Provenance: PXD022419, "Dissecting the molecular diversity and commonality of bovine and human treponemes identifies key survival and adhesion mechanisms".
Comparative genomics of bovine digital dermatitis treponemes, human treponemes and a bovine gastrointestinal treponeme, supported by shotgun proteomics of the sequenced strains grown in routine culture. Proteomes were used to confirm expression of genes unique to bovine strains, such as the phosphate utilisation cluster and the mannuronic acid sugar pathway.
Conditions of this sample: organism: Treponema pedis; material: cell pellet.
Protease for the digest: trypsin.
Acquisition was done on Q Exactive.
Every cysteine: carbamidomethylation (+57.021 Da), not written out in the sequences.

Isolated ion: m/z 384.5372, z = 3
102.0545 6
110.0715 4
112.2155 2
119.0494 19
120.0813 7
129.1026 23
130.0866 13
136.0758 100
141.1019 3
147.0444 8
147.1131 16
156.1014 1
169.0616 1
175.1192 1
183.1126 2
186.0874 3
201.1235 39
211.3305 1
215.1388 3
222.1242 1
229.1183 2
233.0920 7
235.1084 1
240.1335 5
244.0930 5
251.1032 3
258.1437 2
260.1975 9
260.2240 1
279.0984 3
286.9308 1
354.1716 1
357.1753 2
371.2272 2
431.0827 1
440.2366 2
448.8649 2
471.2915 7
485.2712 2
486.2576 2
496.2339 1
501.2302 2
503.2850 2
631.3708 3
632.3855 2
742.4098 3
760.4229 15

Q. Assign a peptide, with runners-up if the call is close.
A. {"YDIEKNELK": "99%"}

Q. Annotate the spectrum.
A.
ion	m/z
imm Y	136.0758
internal DI-CO	201.1235
y1-H2O	129.1026
y1	147.1131
y6	760.4229
y1-NH3	130.0866
y2	260.1975
imm E	102.0545
internal EK-H2O	240.1335
internal NE	244.0930
b2	279.0984
a2	251.1032
y6-H2O	742.4098
y3-H2O	371.2272
internal DI	229.1183
y4-H2O	485.2712
internal NEL	357.1753
internal EKNE	501.2302
y4-NH3	486.2576
y4	503.2850
internal EK	258.1437